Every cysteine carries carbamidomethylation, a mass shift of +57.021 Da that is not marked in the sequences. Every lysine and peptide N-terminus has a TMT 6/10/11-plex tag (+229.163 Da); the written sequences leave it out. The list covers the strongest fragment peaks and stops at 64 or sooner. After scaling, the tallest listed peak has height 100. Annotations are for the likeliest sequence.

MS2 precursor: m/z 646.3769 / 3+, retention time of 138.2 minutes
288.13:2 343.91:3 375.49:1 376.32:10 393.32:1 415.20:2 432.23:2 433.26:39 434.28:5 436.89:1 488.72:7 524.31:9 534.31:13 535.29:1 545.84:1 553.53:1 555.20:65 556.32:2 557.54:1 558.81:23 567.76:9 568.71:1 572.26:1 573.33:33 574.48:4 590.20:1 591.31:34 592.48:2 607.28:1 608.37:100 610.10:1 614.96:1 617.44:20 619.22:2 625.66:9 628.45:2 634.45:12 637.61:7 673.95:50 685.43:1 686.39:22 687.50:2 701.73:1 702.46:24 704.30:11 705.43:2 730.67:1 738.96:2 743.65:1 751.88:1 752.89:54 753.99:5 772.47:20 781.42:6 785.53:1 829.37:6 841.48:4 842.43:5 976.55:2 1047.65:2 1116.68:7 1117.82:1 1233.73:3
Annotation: y1 376.32, y2 433.26, y2 13C 434.28, b6++ 488.72, b7++ 524.31, y3 534.31, y3 13C 535.29, y9++ 555.20, b8-H2O++ 558.81, b8++ 567.76, y4-H2O 573.33, y4-H2O 13C 574.48, y4 591.31, y4 13C 592.48, b9-H2O++ 608.37, b9++ 617.44, b10++ 673.95, y5-H2O 686.39, y5-H2O 13C 687.50, b11++ 702.46, y5 704.30, y5 13C 705.43, b12++ 752.89, b13-H2O++ 772.47, b13++ 781.42, b5 829.37, b7 1047.65, b9 1233.73
Putative peptide: YPEPIFASVLGTGK (confidence 0.99)
Formula: C86[13C]8H147N17[15N]2O24; Calculated mass: 1936.1075 Da; Precursor mass error: +0.7 ppm; Matched intensity: 87%; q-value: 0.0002; Source protein: RBR-type E3 ubiquitin transferase (PAPYR_10359, A0ABQ8UBV6); Protein's organism: Paratrimastix pyriformis; Measured neutral mass: 1936.109 Da; Residues the ladder does not order: Y1-I5

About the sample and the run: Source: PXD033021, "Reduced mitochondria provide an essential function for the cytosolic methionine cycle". The sample derives from Paratrimastix pyriformis. Sample details: material: cells; tmt channels: differential centrifugation subcellular fractions (LOPIT). The proteins underwent trypsin digestion. For these measurements the instrument was Orbitrap Fusion and fragmentation was done by CID. Low-resolution MS/MS; allow 0.5 m/z on fragment masses.